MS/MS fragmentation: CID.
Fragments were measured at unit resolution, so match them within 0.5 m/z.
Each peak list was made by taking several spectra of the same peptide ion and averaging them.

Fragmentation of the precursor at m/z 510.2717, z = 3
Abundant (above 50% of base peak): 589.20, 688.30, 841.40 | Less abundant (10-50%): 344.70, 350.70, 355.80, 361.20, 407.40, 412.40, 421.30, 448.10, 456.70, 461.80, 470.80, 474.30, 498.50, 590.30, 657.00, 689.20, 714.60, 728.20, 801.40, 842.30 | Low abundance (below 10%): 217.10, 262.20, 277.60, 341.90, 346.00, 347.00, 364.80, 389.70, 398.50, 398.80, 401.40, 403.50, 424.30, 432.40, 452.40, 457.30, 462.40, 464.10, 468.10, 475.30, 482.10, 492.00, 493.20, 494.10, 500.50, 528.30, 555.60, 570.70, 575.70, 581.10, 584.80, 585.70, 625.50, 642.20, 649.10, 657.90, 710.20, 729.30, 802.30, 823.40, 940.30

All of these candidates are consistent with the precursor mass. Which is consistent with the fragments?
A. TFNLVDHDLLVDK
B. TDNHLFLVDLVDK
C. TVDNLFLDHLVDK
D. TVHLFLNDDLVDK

Final answer: B, TDNHLFLVDLVDK.

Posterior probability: 99%
Peak labels: b2 (217.10); y2 (262.20); y6++ (344.70); b6-H2O++ (355.80); y3 (361.20); b6++ (364.80); y7++ (401.40); b7-H2O++ (412.40); b7++ (421.30); y4-NH3 (457.30); b8-H2O++ (461.80); b4 (468.10); b8++ (470.80); y4 (474.30); y4 isotope (475.30); b9++ (528.30); b5 (581.10); b10++ (584.80); y5 (589.20); y5 isotope (590.30); y11++ (657.00); y6 (688.30); y6 isotope (689.20); y12++ (714.60); b6 (728.20); b6 isotope (729.30); y7 (801.40); y7 isotope (802.30); b7 (841.40); b7 isotope (842.30); b8 (940.30)